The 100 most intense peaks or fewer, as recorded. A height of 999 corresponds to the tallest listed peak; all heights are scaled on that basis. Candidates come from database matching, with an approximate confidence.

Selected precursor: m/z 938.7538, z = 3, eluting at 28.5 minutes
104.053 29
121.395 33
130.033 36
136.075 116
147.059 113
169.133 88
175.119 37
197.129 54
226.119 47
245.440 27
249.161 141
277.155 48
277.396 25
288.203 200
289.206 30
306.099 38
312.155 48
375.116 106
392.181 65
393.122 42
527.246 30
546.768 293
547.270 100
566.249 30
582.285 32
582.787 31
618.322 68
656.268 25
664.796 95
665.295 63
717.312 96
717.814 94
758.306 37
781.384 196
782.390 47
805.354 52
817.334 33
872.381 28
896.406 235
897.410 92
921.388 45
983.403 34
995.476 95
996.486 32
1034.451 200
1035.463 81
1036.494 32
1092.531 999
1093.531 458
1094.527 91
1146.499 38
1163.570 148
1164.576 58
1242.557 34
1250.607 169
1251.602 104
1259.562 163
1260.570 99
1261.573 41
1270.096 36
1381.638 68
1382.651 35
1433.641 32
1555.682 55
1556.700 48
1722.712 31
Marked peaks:
M immonium	104.053
Y immonium	136.075
int. PV-28	169.133
y1	175.119
int. PV	197.129
int. PQ	226.119
a2	249.161
b2	277.155
y2	288.203
y2+i	289.206
int. PVD	312.155
b3	392.181
y9^2	546.768
y9^2+i	547.270
b9^2	566.249
y10^2	582.285
y10^2+i	582.787
y5	618.322
b11^2	717.312
b11^2+i	717.814
y6	781.384
y6+i	782.390
b13-18^2	817.334
y7	896.406
y7+i	897.410
y8	995.476
y8+i	996.486
b8	1034.451
b8+i	1035.463
y9	1092.531
y9+i	1093.531
y9+2i	1094.527
y10	1163.570
y10+i	1164.576
b10-17	1242.557
y11	1250.607
y11+i	1251.602
b10	1259.562
b10+i	1260.570
b10+2i	1261.573
y12	1381.638
y12+i	1382.651
y13	1555.682
b14	1722.712
Call: LYDYIHDNPQC(pam)MSAPVDYTNDIR
Match probability: 0.90
Mods: propionamide on C11
Explained intensity: 84%
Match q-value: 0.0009
From protein: Butyryl-CoA:acetate CoA-transferase (CPZ25_020360, A0A4P9CD14)
Organism: Eubacterium maltosivorans
Observed mass: 2813.240 Da
Residues whose order the peaks leave open: L1-Y2, Y4-N8, T19-D21

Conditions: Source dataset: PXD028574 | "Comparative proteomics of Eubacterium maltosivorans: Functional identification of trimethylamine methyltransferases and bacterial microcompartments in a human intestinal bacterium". This one is from Eubacterium maltosivorans. Conditions of this sample: material: cells; medium: basal medium with 2.5 g/L peptone and 2.5 g/L yeast extract; treatment: carnitine; dose: 20 mM; time: late exponential phase. The digestion used trypsin. The instrument in this experiment was Orbitrap Exploris 480; ions were fragmented by HCD.